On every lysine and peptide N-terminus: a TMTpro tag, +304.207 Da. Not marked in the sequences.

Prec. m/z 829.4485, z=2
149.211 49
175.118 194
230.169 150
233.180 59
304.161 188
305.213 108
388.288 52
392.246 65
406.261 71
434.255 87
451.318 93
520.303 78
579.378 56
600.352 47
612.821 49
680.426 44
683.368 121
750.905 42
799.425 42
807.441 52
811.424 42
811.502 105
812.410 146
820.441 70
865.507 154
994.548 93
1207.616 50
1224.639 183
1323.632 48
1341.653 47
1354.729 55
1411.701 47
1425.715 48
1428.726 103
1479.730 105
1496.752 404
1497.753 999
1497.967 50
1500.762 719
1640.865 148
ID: ETEEKEER, probability 0.99
Mods: only the fixed ones
Monoisotopic mass: 1656.8816 Da
Mass error: +0.5 ppm
Intensity explained: 25%
Cleavages seen: 5 of 7
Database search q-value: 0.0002
Neutral mass: 1656.882 Da
Residues the ladder does not order: T2-E3, K5-E6
Fragment assignments: 175.118: y(1), 304.161: y(2), 305.213: intact tag, 406.261: a(1), 434.255: b(1), 612.821: y(7)²⁺, 820.441: precursor-H2O²⁺, 865.507: y(4), 994.548: y(5), 1207.616: y(7)-NH3, 1224.639: y(7), 1354.729: b(6)

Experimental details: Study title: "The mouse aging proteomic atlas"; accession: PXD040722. Organism: Mus musculus. Peptides were generated by digestion with trypsin. Instrument for these spectra: Orbitrap Fusion Lumos.